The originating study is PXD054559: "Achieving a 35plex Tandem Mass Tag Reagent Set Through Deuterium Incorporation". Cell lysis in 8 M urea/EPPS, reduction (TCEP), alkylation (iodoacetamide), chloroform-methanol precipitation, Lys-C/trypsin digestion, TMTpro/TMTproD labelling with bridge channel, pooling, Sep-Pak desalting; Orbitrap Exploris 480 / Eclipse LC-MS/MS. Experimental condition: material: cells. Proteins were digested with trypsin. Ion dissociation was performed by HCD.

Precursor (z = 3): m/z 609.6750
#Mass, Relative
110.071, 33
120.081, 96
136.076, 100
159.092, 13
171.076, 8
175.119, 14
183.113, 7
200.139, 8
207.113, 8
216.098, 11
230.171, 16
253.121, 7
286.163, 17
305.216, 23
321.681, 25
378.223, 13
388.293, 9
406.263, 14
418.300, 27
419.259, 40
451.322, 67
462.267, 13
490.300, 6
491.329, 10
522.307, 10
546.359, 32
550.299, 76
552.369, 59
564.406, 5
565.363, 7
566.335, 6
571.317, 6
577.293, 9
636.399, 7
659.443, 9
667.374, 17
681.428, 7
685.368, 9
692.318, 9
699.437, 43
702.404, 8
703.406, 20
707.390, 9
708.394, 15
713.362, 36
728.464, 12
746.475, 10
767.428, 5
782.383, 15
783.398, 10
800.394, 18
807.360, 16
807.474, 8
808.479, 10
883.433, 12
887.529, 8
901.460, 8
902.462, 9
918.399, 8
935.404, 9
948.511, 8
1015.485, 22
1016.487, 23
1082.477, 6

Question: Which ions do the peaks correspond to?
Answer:
451.322: y1 +K(+304.21)
552.369: y2 +T
699.437: y3 +F
419.259: b1 +(+304.21)-N
550.299: b2 +M
713.362: b3 +Y
800.394: b4 +S
1015.485: b6 +TN
681.428: y3-H2O
782.383: b4-H2O
883.433: b5-H2O
522.307: a2
685.368: a3
216.098: int(TN)
120.081: immonium F
136.076: immonium Y
305.216: cleaved tag
1016.487: b6 iso1

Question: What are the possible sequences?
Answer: (+304.21)-NMYSTNIFTK(+304.21)
How sure: 90%

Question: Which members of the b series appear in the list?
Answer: b1, b2, b3, b4 and b6.

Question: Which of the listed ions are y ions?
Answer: y1, y2 and y3.